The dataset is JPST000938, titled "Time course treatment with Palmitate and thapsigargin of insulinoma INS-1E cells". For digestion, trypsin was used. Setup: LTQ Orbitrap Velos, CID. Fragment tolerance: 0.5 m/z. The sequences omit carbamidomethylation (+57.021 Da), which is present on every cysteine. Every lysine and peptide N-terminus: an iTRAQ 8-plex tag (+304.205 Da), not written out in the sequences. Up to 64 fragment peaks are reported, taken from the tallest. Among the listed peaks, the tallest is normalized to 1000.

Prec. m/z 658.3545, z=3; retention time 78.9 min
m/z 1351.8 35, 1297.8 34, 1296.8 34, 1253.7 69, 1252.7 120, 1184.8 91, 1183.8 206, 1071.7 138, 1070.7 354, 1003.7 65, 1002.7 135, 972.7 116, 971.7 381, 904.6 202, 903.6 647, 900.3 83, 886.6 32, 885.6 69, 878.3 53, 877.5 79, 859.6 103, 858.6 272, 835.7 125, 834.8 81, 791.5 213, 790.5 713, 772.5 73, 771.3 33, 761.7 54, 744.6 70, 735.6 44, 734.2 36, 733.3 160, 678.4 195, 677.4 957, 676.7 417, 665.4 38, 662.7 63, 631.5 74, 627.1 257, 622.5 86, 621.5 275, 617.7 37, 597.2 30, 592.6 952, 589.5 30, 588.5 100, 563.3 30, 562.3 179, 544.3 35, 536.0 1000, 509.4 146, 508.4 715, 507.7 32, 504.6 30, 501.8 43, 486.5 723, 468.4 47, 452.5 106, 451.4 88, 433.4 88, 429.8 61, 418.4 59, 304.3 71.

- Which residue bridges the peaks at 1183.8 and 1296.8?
  Gap of 113.0 observed, consistent with residue mass 113.1 for leucine or isoleucine (L/I).

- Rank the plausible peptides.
  1. YYLNLVLIDEEER (0.99)

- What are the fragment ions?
  304.3 -> y2, 433.4 -> y3, 562.3 -> y4, 677.4 -> y5, 790.5 -> y6, 903.6 -> y7, 452.5 -> y7(2+), 1002.7 -> y8, 501.8 -> y8(2+), 468.4 -> b1, 631.5 -> b2, 744.6 -> b3, 858.6 -> b4, 971.7 -> b5, 486.5 -> b5(2+), 1070.7 -> b6, 536.0 -> b6(2+), 1183.8 -> b7, 592.6 -> b7(2+), 1296.8 -> b8, 771.3 -> b10(2+), 835.7 -> b11(2+), 900.3 -> b12(2+), 544.3 -> y4-18, 772.5 -> y6-18, 885.6 -> y7-18, 563.3 -> y4+i, 678.4 -> y5+i, 791.5 -> y6+i, 859.6 -> b4+i, 904.6 -> y7+i, 972.7 -> b5+i, 1003.7 -> y8+i, 1071.7 -> b6+i, 1184.8 -> b7+i, 1297.8 -> b8+i